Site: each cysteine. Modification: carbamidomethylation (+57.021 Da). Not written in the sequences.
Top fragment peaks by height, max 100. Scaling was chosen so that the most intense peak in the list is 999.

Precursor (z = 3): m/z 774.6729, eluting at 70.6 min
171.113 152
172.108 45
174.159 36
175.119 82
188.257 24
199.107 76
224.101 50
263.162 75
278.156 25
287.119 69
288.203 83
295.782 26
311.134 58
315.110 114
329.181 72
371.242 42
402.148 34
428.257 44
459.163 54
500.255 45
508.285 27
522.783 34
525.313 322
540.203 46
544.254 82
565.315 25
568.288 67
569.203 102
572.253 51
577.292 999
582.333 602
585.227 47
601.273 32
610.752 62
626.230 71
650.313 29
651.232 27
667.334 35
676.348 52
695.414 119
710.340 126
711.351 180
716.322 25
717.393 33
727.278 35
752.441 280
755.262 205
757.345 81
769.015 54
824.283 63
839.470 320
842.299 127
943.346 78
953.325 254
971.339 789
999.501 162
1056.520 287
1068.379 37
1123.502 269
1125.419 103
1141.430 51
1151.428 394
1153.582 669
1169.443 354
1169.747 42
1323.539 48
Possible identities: {"[Acetyl]-MEEHGESEPTPGCSGLGPGPVR": 0.99}
PTMs: acetylation on the N-terminus; Precursor mass error: -3.6 ppm; Share of listed intensity explained: 80%; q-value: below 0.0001; Protein match: tRNA-splicing endonuclease subunit SEN15 (LOC113835578, A0A3L7HQM1); Position in protein: 1-22; Taxon: Cricetulus griseus; Measured neutral mass: 2320.997 Da
Matched peaks: int. GL = 171.11; y1 = 175.12; int. PT = 199.11; y5^2 = 263.16; int. PGC = 315.11; y3 = 371.24; y4 = 428.26; int. PGCSG = 459.16; y10^2 = 500.26; y5-17 = 508.29; y5 = 525.31; y6-17 = 565.32; y12-18^2 = 568.29; b4 = 569.20; int. PGCSGL = 572.25; y12^2 = 577.29; y6 = 582.33; b10^2 = 585.23; b5 = 626.23; y14-18^2 = 667.33; y14^2 = 676.35; y7 = 695.41; y8 = 752.44; b6 = 755.26; parent-17^3 = 769.02; b7-18 = 824.28; y9 = 839.47; b7 = 842.30; a8 = 943.35; b8-18 = 953.33; b8 = 971.34; y10 = 999.50; y11 = 1056.52; b9 = 1068.38; b10-18 = 1151.43; y12 = 1153.58; b10 = 1169.44; b12 = 1323.54

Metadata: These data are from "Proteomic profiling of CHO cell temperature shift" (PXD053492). Organism of origin: Cricetulus griseus. Experimental condition: strain: CHO-K1 (monoclonal antibody producing); material: cells; medium: SFM-II; treatment: 37 °C (no shift). Proteins were digested with trypsin. Spectra from Orbitrap Eclipse, fragmentation method HCD.